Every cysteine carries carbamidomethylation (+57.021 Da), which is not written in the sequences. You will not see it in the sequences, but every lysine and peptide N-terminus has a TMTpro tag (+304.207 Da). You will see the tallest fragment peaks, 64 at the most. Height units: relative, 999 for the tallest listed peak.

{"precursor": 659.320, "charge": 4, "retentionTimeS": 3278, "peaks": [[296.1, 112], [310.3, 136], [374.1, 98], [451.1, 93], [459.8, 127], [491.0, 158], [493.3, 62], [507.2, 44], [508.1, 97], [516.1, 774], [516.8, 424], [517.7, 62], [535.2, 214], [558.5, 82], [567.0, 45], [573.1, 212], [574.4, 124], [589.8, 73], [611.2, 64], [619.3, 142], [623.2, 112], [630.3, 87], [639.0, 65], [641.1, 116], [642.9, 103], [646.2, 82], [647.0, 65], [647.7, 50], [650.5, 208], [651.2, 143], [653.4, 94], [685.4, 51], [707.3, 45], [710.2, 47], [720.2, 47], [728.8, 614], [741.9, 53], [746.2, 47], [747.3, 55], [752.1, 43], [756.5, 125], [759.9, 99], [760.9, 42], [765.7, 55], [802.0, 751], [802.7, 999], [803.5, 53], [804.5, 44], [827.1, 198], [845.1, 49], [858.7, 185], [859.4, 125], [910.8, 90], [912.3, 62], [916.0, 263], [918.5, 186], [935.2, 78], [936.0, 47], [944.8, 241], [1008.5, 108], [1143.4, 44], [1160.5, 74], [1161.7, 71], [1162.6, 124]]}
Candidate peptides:
1. WQQGNIFSCSVM[Oxidation]HEALHNR - fairly high, 90%
Elemental formula: C107[13C]7H173N33[15N]2O33S2
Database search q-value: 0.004
Source protein: Immunoglobulin heavy constant gamma 3 (IGHG3, P01860)
Protein positions: 347-365
Protein's organism: Homo sapiens
Neutral mass: 2633.251 Da
Stretches of unproven order: C9-R19
Peak labels: y11(2+) (685.4), y12(2+) (728.8), y13(2+) (802.7), y14(3+) (573.1), y15(2+) (916.0), y16(2+) (944.8), y16(3+) (630.3), y17(2+) (1008.5), b1 (491.0), b2 (619.3), b3 (747.3), b5 (918.5), b6(2+) (516.1), b7-18 (1160.5)

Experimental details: Sample species: Homo sapiens. Proteolysis: trypsin. The spectra come from Orbitrap Fusion Lumos, and fragmentation was by CID. Fragment m/z values are accurate only to about 0.5.